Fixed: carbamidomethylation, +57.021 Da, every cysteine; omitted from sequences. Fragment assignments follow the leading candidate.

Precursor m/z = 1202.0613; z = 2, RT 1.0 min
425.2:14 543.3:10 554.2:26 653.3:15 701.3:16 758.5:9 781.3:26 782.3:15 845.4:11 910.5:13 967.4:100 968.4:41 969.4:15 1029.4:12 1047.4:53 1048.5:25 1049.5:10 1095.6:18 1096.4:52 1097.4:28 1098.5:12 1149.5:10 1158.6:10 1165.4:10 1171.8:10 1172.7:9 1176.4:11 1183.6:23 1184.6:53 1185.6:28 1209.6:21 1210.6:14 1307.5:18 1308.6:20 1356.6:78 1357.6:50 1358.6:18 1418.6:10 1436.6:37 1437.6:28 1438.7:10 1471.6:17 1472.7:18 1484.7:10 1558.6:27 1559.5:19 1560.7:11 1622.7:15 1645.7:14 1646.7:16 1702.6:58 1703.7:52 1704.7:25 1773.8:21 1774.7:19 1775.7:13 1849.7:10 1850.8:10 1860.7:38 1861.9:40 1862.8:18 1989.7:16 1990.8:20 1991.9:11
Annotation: y3 (425.2), y4 (554.2), y5 (653.3), y6 (781.3), y8 (967.4), y9 (1096.4), y10 (1209.6), y11 (1356.6), y12 (1471.6), y13 (1558.6), y14 (1645.7), y15 (1702.6), y16 (1773.8), y17 (1860.7), y18 (1989.7), b5 (543.3), b7 (701.3), b8 (758.5), b9 (845.4), b11 (1047.4), b13 (1307.5), b14 (1436.6), b16 (1622.7), b18 (1849.7), b11-H2O (1029.4), b12-H2O (1176.4), b14-H2O (1418.6), y6 isotope (782.3), y8 isotope (968.4), b11 isotope (1048.5), y9 isotope (1097.4), y10 isotope (1210.6), y11 isotope (1357.6), b14 isotope (1437.6), y12 isotope (1472.7), y13 isotope (1559.5), y14 isotope (1646.7), y15 isotope (1703.7), y16 isotope (1774.7), b18 isotope (1850.8), y17 isotope (1861.9), y18 isotope (1990.8)
Top hit: KATIESAGSSDFLEGEQVEYSR
Confidence: 99%
PTMs: none; Calculated monoisotopic mass: 2402.1238 Da; Error: -6.5 ppm; Intensity explained: 76%; Cleavages seen: 15 of 21; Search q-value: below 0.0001; Observed mass: 2402.108 Da; Order taken from the database: K1-I4, G15-E16, Y20-R22

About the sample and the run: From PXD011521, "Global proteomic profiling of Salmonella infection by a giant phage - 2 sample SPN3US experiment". Protease used: trypsin. Mass spectrometer: LTQ Orbitrap Velos. MS2 resolution: low (0.5 m/z tolerance).